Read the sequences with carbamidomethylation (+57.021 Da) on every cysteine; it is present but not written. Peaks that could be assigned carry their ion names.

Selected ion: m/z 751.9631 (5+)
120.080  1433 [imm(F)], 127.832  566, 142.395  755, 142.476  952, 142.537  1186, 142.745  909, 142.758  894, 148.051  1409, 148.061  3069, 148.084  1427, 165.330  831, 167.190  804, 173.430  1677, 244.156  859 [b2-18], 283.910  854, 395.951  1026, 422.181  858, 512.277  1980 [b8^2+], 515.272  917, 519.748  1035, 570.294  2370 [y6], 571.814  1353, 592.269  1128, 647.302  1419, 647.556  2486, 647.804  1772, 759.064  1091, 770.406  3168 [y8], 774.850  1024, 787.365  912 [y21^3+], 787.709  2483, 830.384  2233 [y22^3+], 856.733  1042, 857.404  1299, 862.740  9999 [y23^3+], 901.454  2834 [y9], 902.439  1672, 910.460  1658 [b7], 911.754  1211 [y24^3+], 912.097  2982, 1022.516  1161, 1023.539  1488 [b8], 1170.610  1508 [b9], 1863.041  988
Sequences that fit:
  K[+4.0251]EK[+4.0251]EEEELFPESER[+6.0201]PEMLSEQEHMSISGSSAR[+6.0201]: highly likely
Share of listed intensity explained: 44%
Cleavages seen: 8 of 31
Source protein: Poly(U)-binding-splicing factor PUF60 (PUF60, Q9UHX1)
Position in protein: 417-448
Species: Homo sapiens
Order taken from the database: K1-E7, S12-H23, S25-I26, S27-R32

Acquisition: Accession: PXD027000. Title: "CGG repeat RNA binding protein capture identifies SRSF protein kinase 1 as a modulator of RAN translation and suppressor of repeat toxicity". Sample organism: Homo sapiens. Triplex SILAC HEK293T, PP7-tagged RNA baits captured with PCP-3xFLAG on M2 FLAG beads; on-bead DTT reduction and trypsin digestion; 50 cm PepMap C18 nano-LC, 180 min gradient; Orbitrap Fusion. Digestion: trypsin. Precursors were fragmented using HCD; instrument: Orbitrap Fusion.